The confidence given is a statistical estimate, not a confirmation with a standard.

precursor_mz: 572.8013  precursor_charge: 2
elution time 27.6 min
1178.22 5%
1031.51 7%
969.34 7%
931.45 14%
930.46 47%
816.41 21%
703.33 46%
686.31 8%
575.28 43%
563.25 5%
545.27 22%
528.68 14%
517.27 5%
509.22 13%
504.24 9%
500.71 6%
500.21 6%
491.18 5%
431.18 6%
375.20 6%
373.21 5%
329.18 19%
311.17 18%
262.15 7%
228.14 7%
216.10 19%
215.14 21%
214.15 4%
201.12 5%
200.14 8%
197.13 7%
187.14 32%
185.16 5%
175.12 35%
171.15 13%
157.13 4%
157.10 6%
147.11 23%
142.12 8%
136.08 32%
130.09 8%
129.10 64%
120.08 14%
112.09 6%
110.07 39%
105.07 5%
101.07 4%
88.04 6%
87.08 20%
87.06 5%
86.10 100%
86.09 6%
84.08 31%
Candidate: ITNLQAEAER (prob. 0.99)
Mods: none | Chemical formula: C47H81N15O18 | Error: -0.3 ppm | Bond coverage: 8 of 9 | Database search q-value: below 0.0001 | Observed mass: 1143.588 Da
Ions assigned: 86.10 = imm L/I, 87.06 = imm N, 101.07 = imm Q, 112.09 = imm R-NH3, 175.12 = y1, 187.14 = a2, 197.13 = b2-H2O, 200.14 = int. NL-CO, 215.14 = b2, 216.10 = int. TN, 228.14 = int. NL, 311.17 = b3-H2O, 329.18 = b3, 375.20 = y3, 504.24 = y4, 575.28 = y5, 686.31 = y6-NH3, 703.33 = y6, 816.41 = y7, 930.46 = y8, 1031.51 = y9

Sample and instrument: The sample under study is from Nasonia vitripennis. The peptides result from digestion with trypsin. The experiment used Q Exactive HF as its mass spectrometer.